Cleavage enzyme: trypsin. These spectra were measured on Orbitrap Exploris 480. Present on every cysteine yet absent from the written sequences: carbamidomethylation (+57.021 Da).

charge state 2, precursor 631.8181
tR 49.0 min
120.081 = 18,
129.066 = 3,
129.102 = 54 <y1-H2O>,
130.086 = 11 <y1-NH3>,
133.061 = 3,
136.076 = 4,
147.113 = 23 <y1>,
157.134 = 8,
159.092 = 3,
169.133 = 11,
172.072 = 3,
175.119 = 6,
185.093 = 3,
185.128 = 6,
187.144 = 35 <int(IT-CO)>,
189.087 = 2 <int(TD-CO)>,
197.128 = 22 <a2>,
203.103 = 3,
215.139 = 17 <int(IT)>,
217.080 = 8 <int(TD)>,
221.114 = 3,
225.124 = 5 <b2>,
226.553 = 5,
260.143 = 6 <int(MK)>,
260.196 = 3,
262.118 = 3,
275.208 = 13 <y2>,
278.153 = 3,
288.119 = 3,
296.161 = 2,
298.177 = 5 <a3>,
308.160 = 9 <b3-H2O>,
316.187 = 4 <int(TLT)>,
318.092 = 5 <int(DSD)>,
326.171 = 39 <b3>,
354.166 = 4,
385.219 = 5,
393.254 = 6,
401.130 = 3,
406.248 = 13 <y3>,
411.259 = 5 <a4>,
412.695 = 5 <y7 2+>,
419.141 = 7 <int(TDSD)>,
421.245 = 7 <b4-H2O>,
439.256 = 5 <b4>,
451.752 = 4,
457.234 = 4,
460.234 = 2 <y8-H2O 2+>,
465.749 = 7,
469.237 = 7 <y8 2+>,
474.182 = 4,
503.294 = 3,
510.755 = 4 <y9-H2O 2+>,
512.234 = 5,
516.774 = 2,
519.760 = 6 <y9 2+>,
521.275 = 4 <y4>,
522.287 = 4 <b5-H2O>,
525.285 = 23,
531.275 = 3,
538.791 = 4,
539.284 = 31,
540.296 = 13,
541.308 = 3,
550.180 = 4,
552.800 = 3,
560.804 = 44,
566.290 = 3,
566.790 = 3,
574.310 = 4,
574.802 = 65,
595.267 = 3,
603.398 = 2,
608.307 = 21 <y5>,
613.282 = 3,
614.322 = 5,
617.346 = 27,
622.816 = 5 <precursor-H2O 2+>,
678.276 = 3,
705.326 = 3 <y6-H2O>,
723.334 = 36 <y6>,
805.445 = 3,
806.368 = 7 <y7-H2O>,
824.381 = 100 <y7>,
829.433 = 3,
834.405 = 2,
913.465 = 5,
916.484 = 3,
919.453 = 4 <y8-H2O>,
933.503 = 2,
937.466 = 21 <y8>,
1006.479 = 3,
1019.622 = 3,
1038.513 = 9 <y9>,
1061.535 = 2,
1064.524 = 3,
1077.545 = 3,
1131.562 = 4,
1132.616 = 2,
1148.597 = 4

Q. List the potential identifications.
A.
1. (pyro)-QITLTDSDMKK, very strong

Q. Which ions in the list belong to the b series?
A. b2, b3 and b4.

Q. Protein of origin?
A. Flagellin (Ferpe_1852, H9UEF9), residues 15 to 25.